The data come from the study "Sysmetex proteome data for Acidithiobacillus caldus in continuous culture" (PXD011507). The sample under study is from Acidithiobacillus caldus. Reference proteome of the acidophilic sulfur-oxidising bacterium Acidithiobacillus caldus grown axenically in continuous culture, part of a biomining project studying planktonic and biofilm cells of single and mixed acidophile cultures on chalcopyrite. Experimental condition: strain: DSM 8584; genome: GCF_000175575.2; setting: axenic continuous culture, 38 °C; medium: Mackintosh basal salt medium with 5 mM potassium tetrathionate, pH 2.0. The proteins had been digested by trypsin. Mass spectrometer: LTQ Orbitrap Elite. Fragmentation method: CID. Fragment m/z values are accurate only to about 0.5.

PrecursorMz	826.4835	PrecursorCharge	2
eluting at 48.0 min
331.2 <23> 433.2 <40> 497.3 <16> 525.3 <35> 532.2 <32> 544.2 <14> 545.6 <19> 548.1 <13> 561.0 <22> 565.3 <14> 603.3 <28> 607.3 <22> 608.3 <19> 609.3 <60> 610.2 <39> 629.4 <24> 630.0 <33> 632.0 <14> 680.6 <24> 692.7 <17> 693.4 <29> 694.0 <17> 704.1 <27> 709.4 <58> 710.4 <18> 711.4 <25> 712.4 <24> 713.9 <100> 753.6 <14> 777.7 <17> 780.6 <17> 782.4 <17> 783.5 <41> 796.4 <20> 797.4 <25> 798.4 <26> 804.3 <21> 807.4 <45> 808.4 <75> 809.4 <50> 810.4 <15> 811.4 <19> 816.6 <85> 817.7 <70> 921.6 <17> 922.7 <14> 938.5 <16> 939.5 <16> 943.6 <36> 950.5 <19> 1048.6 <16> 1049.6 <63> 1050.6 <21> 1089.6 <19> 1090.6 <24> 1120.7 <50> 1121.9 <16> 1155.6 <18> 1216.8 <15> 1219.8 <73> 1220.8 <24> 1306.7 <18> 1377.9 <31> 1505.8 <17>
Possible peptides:
1. LNLRPDQIVAVSAQK, probability 0.99
Modified residues: none
Chemical formula: C72H126N22O22
Calculated mass: 1650.9417 Da
Matched intensity: 36%
Cleavages seen: 9 of 14
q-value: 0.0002
Observed mass: 1650.952 Da
Stretches of unproven order: L1-R4, P5-D6, Q7-I8
Fragment matches: 1219.8 [b11], 1049.6 [b9], 709.4 [b6], 1120.7 [b10], 433.2 [y4], 943.6 [y9], 525.3 [b9++], 532.2 [y5], 1377.9 [b13], 603.3 [y6], 704.1 [y13-H2O++], 1220.8 [b11 isotope], 561.0 [b10++], 1050.6 [b9 isotope], 950.5 [b8], 1155.6 [y11], 1306.7 [b12], 710.4 [b6 isotope], 1505.8 [b14], 1121.9 [b10 isotope], 497.3 [b4], 753.6 [b14++]